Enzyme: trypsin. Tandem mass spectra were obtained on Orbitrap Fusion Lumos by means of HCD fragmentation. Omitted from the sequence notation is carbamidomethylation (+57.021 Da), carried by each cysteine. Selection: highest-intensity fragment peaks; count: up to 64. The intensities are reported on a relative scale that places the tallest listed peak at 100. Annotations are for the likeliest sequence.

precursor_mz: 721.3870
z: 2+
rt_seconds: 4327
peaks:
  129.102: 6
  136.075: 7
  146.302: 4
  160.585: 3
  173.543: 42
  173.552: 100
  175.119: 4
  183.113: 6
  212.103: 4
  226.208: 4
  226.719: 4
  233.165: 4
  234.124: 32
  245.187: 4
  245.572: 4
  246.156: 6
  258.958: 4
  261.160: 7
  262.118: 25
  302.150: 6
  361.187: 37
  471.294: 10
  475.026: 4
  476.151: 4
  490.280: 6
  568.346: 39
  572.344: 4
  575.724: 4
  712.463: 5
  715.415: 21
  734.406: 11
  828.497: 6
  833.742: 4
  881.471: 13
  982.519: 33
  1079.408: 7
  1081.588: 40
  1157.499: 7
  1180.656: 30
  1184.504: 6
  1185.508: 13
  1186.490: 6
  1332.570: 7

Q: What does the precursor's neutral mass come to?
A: Multiplying (m/z − 1.00728) by 2 gives a neutral mass of 1440.759 Da.

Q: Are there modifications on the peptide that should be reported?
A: Nope.

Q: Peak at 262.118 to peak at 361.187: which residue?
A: Observed 99.069, residue mass 99.068, matched to valine (V).

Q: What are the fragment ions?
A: y1 +R (175.119), y2 +A (246.156), y4 +LM (490.280), y6 +MI (734.406), y7 +F (881.471), y8 +T (982.519), y9 +V (1081.588), y10 +V (1180.656), b2 +NF (262.118), b3 +V (361.187), a2 (234.124)

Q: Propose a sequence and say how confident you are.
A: NFVVTFMILMAR
Assignment confidence: 99%

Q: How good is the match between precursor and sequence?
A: Error -1.9 ppm vs. calculated m/z 721.3884.

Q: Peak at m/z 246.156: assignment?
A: The annotation at m/z 246.156 is y2, which stands for the last 2 residues (AR), charge 1+.

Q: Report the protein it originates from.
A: E3 ubiquitin-protein ligase RNF213 (Rnf213, E9Q555), residues 2210 to 2221.

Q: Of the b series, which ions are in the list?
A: b2 and b3.